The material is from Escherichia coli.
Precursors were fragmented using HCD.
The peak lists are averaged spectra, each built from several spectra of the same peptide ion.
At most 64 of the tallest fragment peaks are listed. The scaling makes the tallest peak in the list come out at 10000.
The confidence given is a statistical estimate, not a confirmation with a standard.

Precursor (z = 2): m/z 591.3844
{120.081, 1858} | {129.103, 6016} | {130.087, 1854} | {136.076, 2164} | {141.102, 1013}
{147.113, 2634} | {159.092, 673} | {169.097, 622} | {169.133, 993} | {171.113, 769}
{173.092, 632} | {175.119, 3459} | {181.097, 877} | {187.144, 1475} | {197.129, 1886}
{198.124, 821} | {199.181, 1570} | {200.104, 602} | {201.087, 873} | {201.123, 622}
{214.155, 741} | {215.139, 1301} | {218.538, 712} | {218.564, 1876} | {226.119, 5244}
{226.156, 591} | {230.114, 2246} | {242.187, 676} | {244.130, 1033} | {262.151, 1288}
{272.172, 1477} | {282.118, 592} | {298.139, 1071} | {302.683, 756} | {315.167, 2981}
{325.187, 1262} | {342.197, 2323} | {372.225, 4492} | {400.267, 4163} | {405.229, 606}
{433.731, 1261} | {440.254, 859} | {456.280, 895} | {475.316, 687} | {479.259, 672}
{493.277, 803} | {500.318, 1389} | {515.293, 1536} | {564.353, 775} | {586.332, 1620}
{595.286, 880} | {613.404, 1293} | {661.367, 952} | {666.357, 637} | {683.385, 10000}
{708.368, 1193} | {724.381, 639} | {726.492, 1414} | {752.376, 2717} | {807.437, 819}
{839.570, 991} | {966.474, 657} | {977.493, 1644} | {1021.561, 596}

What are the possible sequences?
1. LTQLIIKPQK (0.99)

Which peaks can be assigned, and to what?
{"y1-H2O": 129.103, "y1-NH3": 130.087, "y1": 147.113, "a2": 187.144, "b2-H2O": 197.129, "b2": 215.139, "b3-H2O": 325.187, "y3": 372.225, "b4": 456.280, "y4": 500.318, "y5": 613.404, "y6": 726.492, "y7": 839.570}

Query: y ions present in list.
y1, y3, y4, y5, y6 and y7.